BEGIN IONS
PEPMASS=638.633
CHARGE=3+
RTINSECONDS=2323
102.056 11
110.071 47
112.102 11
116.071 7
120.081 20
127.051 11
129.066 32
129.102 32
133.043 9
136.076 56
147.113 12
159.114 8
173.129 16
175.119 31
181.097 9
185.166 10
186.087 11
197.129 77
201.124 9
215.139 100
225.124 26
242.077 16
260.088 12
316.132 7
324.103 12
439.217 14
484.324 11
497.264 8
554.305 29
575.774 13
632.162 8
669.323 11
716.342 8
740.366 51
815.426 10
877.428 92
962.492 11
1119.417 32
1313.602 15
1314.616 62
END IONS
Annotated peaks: 175.119 y1 | 554.305 y4 | 669.323 y5 | 740.366 y6 | 877.428 y7 | 439.217 y7++ | 575.774 y9++ | 1313.602 y10 | 225.124 b2-H2O | 102.056 a1 | 215.139 a2 | 242.077 int(GDS-H2O) | 260.088 int(GDS) | 324.103 int(YC[Carbamidomethyl]) | 110.071 imm. H | 133.043 imm. C(cam) | 136.076 imm. Y
Best match: EIGDSVYC[Carbamidomethyl]IHADIHER [90%]
Modifications: carbamidomethylation on C8 | Theoretical neutral mass: 1912.8738 Da | Intensity explained: 56% | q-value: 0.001 | Protein: Metallo-beta-lactamase (TPE_1223, S5ZZK3) | Observed mass: 1912.877 Da

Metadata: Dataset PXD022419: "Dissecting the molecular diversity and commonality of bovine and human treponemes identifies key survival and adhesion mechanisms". Recorded for this sample: organism: Treponema pedis; material: cell pellet. The protease used was trypsin. The spectra were recorded on Q Exactive.